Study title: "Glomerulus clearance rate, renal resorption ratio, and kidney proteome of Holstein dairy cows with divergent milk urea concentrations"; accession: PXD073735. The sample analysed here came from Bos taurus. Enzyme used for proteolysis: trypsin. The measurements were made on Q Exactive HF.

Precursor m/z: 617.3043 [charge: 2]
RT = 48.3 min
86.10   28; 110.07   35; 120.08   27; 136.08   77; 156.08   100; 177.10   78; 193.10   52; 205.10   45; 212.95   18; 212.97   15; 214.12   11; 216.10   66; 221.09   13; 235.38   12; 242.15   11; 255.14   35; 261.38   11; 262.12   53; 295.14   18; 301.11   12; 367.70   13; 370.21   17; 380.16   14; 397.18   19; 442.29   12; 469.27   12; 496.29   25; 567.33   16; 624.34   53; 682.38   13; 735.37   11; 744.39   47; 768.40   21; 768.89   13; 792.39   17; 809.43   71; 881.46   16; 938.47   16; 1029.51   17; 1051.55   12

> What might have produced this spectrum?
GFGYGQGAGALVH, confident, 99%

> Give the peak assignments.
  86.10 L/I immonium
  110.07 H immonium
  120.08 F immonium
  136.08 Y immonium
  156.08 y1
  177.10 a2
  193.10 int. GY-CO
  205.10 b2
  221.09 int. GY
  242.15 int. GAL
  255.14 y2
  262.12 b3
  496.29 y5
  567.33 y6
  624.34 y7
  735.37 y8-NH3
  792.39 y9-NH3
  809.43 y9
  1029.51 y11

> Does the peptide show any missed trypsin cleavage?
No.